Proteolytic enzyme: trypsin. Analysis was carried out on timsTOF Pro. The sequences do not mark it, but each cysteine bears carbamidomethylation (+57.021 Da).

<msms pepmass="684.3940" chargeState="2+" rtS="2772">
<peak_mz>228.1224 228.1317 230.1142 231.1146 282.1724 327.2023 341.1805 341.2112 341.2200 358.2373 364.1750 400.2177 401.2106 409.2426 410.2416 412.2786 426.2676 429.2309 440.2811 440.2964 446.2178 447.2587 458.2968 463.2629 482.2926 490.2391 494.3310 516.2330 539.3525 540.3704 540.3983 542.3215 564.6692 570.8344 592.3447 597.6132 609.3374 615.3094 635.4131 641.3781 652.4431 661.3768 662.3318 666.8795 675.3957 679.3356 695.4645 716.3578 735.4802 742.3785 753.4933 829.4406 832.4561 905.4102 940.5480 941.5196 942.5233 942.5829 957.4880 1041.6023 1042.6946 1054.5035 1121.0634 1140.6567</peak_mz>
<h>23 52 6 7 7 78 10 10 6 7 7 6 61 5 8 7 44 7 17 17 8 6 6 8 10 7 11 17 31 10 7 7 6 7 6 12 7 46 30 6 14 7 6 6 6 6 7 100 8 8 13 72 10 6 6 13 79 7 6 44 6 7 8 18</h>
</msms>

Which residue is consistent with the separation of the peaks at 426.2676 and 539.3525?
The separation is 113.0849, consistent with leucine or isoleucine (L/I) at residue mass 113.0841.

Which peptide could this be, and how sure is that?
LNVVLITVDPER
ID confidence: 0.99
Lower-ranked matches: none close

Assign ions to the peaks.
{"716.3578": "y6", "942.5233": "y8", "327.2023": "b3", "829.4406": "y7", "401.2106": "y3", "228.1317": "b2", "615.3094": "y5", "1041.6023": "y9", "426.2676": "b4", "539.3525": "b5", "635.4131": "b6-NH3", "1140.6567": "y10", "516.2330": "y4", "652.4431": "b6", "753.4933": "b7", "735.4802": "b7-H2O", "570.8344": "y10 2+", "429.2309": "int. ITVD", "675.3957": "parent-H2O 2+", "409.2426": "b4-NH3"}